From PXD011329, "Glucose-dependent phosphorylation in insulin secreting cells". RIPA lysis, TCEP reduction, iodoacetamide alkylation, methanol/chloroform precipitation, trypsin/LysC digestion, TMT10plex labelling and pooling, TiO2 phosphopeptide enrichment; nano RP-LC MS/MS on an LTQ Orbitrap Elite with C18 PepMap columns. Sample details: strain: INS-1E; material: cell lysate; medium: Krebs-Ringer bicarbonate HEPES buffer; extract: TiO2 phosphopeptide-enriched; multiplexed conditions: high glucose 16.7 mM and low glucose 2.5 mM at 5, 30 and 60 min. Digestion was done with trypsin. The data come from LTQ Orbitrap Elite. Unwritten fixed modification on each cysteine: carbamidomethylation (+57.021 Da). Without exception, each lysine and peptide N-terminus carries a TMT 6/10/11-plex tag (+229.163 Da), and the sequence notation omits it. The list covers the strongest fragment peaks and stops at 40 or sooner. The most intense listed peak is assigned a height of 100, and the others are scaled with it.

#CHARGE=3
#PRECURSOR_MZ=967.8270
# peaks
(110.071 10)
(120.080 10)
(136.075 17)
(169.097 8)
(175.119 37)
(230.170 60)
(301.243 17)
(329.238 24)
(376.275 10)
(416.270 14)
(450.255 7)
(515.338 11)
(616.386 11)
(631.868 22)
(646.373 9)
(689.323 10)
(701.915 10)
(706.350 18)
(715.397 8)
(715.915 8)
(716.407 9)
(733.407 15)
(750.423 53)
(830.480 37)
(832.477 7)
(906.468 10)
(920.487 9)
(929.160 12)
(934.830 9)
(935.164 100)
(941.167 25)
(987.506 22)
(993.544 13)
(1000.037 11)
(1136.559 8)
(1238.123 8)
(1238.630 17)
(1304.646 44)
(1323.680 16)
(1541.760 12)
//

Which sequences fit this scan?
  VSVTVDYIRPAS(+79.97)PATETVPAFSER, 99%

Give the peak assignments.
120.080 immonium F, 136.075 immonium Y, 169.097 internal PA, 175.119 y1, 230.170 whole tag, 301.243 a1, 329.238 b1, 416.270 b2, 515.338 b3, 616.386 b4, 631.868 b9 2+, 689.323 y6-NH3, 706.350 y6, 715.915 b11 2+, 750.423 b12-H3PO4 2+, 830.480 b6, 906.468 y8, 935.164 precursor-H3PO4 3+, 987.506 y18-H3PO4 2+, 993.544 b7, 1000.037 b17-H3PO4 2+, 1136.559 y10, 1238.123 y23-H3PO4 2+, 1238.630 y23-H3PO4 2+ isotope, 1304.646 y12, 1541.760 y15-H3PO4

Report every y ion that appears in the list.
y1, y6, y8, y10 and y12.